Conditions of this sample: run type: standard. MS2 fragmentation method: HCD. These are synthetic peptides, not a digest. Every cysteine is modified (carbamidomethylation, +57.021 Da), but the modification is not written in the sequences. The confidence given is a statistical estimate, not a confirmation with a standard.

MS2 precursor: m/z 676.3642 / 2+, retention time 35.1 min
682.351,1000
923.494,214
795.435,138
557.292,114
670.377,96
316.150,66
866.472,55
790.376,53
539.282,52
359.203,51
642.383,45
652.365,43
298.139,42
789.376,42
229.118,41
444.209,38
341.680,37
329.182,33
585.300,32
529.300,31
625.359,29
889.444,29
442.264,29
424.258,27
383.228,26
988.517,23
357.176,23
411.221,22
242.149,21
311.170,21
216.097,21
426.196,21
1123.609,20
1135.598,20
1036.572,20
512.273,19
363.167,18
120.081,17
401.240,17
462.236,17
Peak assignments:
- y(3) +PSR, 359.20
- y(5) +PE, 585.30
- y(6) +P, 682.35
- y(6)++, 341.68
- y(7) +L, 795.44
- y(8) +A, 866.47
- y(9) +G, 923.49
- y(10) +L, 1036.57
- y(11) +S, 1123.61
- b(2) +LD, 229.12
- b(3) +S, 316.15
- b(6) +LGA, 557.29
- b(7) +L, 670.38
- b(3)-H2O, 298.14
- b(4)-H2O, 411.22
- b(6)-H2O, 539.28
- b(7)-H2O, 652.37
- a(6), 529.30
- a(7), 642.38
- LGA internal, 242.15
- SLGA internal, 329.18
Possible peptides: {"LDSLGALPPEPSR": 0.99}
PTMs: none
Molecular formula: C59H98N16O20
Precursor mass error: -0.4 ppm
Intensity explained: 82%
Bond coverage: 8 of 12